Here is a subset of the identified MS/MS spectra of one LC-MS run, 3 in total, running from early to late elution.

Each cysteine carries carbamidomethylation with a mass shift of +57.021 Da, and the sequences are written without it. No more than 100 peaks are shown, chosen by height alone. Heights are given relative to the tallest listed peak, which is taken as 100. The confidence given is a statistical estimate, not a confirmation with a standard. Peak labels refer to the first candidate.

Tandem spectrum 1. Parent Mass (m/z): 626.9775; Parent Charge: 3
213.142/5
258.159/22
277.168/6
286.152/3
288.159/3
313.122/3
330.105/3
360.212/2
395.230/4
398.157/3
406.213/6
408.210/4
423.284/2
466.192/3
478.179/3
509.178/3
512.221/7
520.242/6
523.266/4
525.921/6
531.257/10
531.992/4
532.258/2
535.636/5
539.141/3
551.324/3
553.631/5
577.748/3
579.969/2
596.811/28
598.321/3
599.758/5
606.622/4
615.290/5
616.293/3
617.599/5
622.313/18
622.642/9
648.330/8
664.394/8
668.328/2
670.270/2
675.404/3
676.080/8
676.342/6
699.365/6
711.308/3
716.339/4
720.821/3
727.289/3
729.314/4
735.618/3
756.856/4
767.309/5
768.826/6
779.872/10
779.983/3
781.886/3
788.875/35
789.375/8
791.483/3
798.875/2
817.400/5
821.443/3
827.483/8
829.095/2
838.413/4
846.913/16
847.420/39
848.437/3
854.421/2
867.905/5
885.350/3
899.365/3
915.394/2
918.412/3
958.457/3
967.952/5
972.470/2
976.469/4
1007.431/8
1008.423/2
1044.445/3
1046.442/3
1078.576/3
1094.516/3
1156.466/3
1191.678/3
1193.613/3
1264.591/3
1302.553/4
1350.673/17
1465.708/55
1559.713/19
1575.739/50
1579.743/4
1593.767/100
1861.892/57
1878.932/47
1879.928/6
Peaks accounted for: 258.16 = a2 | 286.15 = b2 | 512.22 = b4-NH3 | 551.32 = y4 | 596.81 = y10 2+ | 599.76 = b11-NH3 2+ | 664.39 = y5 | 670.27 = b6-NH3 | 720.82 = b13-NH3 2+ | 727.29 = b7-NH3 | 729.31 = b13 2+ | 788.88 = y14-NH3 2+ | 789.38 = y14-NH3 2+ 13C | 838.41 = y15-NH3 2+ | 846.91 = y15 2+ | 915.39 = b9 | 1078.58 = y8 | 1350.67 = y12 | 1465.71 = y13 | 1575.74 = y14-H2O | 1593.77 = y14
Proposed sequence: WVQDGTGGNHYIEFKK (confidence 0.99)

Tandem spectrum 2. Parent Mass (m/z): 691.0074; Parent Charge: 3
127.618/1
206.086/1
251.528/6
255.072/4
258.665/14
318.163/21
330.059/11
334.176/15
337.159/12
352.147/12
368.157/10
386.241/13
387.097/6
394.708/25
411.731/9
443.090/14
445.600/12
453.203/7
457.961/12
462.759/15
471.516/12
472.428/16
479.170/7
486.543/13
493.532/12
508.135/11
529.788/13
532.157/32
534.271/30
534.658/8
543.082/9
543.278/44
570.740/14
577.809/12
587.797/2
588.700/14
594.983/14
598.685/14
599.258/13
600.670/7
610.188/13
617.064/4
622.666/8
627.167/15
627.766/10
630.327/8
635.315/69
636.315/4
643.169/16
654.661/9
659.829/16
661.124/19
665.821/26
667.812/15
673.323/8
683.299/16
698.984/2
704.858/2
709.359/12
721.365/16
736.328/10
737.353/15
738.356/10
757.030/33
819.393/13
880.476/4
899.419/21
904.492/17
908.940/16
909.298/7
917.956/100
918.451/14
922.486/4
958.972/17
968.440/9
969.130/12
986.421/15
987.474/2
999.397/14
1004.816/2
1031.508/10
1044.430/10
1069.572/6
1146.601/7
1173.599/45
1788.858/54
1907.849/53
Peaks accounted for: 318.16 = y5 2+ | 352.15 = internal TYS | 534.27 = b9-H2O 2+ | 543.28 = b9 2+ | 635.32 = y5 | 636.32 = y5 13C | 659.83 = b11-NH3 2+ | 673.32 = y11-H2O 2+ | 899.42 = y7 | 904.49 = b8-H2O | 908.94 = y15-H2O 2+ | 917.96 = y15 2+ | 918.45 = y15 2+ 13C | 922.49 = b8 | 958.97 = y16-NH3 2+ | 968.44 = y8-H2O
Proposed sequence: HVMRPSITYSYTPSFER (confidence 0.90)

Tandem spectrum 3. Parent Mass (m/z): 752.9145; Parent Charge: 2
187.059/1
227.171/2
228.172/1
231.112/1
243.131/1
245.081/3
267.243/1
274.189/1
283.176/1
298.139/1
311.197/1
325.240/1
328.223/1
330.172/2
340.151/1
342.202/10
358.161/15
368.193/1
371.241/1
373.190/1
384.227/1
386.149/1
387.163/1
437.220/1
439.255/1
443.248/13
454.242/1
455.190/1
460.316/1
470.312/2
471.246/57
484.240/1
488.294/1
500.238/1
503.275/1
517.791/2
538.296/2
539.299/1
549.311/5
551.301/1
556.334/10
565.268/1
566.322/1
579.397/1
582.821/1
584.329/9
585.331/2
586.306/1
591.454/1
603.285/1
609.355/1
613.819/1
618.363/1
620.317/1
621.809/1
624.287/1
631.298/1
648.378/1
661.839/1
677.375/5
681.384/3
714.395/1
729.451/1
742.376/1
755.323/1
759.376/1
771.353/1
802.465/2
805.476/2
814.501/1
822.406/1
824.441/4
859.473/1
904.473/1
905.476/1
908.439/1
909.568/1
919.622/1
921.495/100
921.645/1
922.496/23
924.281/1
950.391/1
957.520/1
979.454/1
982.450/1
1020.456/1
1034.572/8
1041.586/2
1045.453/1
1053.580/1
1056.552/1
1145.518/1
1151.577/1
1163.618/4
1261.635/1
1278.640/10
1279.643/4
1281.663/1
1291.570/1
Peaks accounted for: 227.17 = b2 | 228.17 = b2 13C | 274.19 = y2 | 340.15 = internal IDE-H2O | 342.20 = b3 | 358.16 = internal IDE | 443.25 = a4 | 471.25 = b4 | 517.79 = y8 2+ | 549.31 = y4 | 556.33 = a5 | 566.32 = b5-H2O | 584.33 = b5 | 585.33 = b5 13C | 677.38 = y5 | 681.38 = b6 | 824.44 = y6 | 904.47 = y7-NH3 | 905.48 = y7-NH3 13C | 921.50 = y7 | 922.50 = y7 13C | 1034.57 = y8 | 1163.62 = y9 | 1261.64 = y10-NH3 | 1278.64 = y10 | 1279.64 = y10 13C
Proposed sequence: IIDEIPFQFQVR (confidence 0.99)

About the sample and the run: The sample material stems from Flavobacterium johnsoniae. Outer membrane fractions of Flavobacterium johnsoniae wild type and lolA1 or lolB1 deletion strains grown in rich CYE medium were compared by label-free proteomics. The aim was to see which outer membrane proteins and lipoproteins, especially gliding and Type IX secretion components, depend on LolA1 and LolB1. Digestion enzyme: trypsin. Measurements were performed with timsTOF Pro as the instrument.